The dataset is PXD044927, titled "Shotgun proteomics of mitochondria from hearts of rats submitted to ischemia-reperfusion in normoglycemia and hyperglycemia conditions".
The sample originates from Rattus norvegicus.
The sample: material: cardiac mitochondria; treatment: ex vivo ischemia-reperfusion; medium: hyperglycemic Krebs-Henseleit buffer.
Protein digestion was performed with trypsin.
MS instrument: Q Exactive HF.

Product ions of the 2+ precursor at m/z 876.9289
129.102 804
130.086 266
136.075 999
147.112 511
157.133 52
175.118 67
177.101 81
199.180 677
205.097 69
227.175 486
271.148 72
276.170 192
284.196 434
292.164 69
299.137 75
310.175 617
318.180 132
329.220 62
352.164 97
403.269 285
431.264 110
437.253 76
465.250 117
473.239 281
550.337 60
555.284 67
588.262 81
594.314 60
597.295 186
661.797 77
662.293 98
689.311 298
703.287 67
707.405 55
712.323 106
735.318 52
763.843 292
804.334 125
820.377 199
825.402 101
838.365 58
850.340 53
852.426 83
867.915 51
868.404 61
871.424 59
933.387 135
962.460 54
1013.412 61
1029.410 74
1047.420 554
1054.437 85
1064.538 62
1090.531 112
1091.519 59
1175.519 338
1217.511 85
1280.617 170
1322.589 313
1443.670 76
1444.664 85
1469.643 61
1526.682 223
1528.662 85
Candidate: LLGFFKNEDSEYYK
Reliability: near certain, 99%
Next best: none in contention
Calculated monoisotopic mass: 1751.8407 Da; Error: +1.5 ppm; Source protein: Calsequestrin-2 (Casq2, P51868); Precursor neutral mass: 1751.843 Da
Interpreted peaks:
129.102 804 y1-H2O
130.086 266 y1-NH3
136.075 999 Imm-Y
147.112 511 y1
157.133 52 none
175.118 67 none
177.101 81 int GF-CO
199.180 677 a2
205.097 69 int GF
227.175 486 b2
271.148 72 none
276.170 192 int FK
284.196 434 b3
292.164 69 y2-H2O
299.137 75 none
310.175 617 y2
318.180 132 int LGF
329.220 62 none
352.164 97 int GFF
403.269 285 a4
431.264 110 b4
437.253 76 none
465.250 117 int LGFF
473.239 281 y3
550.337 60 none
555.284 67 none
588.262 81 y9++
594.314 60 none
597.295 186 none
661.797 77 y10++
662.293 98 y10++ 13C
689.311 298 y5
703.287 67 none
707.405 55 none
712.323 106 none
735.318 52 none
763.843 292 y12++
804.334 125 y6
820.377 199 y13++
825.402 101 none
838.365 58 none
850.340 53 none
852.426 83 none
867.915 51 precursor-H2O++
868.404 61 precursor-NH3++
871.424 59 none
933.387 135 y7
962.460 54 none
1013.412 61 none
1029.410 74 y8-H2O
1047.420 554 y8
1054.437 85 none
1064.538 62 b9
1090.531 112 none
1091.519 59 none
1175.519 338 y9
1217.511 85 none
1280.617 170 b11
1322.589 313 y10
1443.670 76 b12
1444.664 85 b12 13C
1469.643 61 y11
1526.682 223 y12
1528.662 85 none